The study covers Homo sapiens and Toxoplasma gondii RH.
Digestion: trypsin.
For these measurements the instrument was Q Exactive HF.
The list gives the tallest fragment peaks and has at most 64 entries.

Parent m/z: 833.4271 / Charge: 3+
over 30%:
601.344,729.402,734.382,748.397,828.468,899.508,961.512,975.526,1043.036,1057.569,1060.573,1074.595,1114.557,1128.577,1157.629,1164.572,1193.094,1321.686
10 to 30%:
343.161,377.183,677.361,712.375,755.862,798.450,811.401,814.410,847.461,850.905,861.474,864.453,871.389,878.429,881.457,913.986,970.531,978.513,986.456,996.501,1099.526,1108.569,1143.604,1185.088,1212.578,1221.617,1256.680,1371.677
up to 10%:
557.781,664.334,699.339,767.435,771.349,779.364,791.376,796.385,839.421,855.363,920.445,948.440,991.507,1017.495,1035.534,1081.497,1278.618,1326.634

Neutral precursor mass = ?
Mass (neutral) 2497.259 Da, computed as (m/z − 1.00728) × 3.

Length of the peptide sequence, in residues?
Peptide length = 26 residues.

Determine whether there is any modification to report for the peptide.
No reportable modification.

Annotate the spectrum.
1193.094: y25^2+, 729.402: y7, 1043.036: y21^2+, 1057.569: y11, 828.468: y8, 899.508: y9, 1164.572: y24^2+, 601.344: y6, 970.531: y10, 864.453: y18^2+, 913.986: y19^2+, 712.375: y7-NH3, 978.513: y20^2+, 755.862: b16-H2O^2+, 1212.578: b12, 791.376: b17-H2O^2+, 771.349: b8

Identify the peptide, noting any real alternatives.
1. IGAGDEEVGRVEGTASAAVQGANALR - 0.99
Likely also present: NEVLM(ox)VNIGSLSTGGR (2+, m/z 831.93): 343.161: b3, 734.382: y8, 847.461: y9, 1060.573: y11